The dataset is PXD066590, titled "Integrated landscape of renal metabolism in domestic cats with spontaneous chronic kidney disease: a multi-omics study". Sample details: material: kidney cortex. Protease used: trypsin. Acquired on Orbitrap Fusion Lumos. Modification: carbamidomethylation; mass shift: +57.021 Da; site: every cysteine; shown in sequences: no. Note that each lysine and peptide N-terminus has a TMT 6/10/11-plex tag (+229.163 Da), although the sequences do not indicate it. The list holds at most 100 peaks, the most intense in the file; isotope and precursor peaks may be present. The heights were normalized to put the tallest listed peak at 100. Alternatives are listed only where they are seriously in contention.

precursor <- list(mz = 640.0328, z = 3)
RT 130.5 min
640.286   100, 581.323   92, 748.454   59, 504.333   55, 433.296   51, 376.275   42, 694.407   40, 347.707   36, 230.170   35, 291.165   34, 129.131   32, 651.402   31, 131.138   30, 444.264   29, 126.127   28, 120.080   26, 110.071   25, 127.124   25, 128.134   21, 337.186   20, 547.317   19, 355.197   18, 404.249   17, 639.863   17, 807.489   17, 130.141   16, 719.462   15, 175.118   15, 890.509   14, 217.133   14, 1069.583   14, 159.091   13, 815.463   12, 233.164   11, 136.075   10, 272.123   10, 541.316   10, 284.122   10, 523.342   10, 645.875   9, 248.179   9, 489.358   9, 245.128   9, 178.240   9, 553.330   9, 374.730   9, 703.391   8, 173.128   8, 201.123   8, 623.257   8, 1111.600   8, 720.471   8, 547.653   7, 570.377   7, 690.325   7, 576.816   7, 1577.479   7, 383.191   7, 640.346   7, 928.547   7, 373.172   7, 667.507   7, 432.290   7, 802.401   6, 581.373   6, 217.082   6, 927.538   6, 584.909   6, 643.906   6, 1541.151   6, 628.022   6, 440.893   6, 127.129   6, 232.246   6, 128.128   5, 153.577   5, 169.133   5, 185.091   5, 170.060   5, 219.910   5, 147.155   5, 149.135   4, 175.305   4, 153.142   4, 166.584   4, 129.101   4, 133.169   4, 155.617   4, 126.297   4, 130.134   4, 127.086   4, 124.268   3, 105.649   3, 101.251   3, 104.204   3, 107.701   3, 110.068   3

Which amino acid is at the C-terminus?
Lysine, K.

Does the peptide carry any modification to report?
The answer is no.

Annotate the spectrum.
110.071,Imm-H
120.080,Imm-F
126.127,reporter ion
127.124,reporter ion
127.129,reporter ion
128.128,reporter ion
128.134,reporter ion
129.131,reporter ion
130.134,reporter ion
130.141,reporter ion
131.138,reporter ion
217.082,internal-DT
217.133,internal-PF-CO
230.170,cleaved tag
245.128,internal-PF
291.165,b3++
347.707,b4++
374.730,y5++
376.275,y1
404.249,b5++
433.296,y2
444.264,b2
504.333,y3
553.330,a3
576.816,b8-H2O++
581.323,b3
651.402,y4
694.407,b4
748.454,y5
807.489,b5
1069.583,b7
1111.600,y8

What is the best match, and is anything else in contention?
VDHIIFDTPFAGK (0.99)

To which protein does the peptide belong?
Biotinidase (BTD, A0ABI7ZYL9), residues 224 to 236.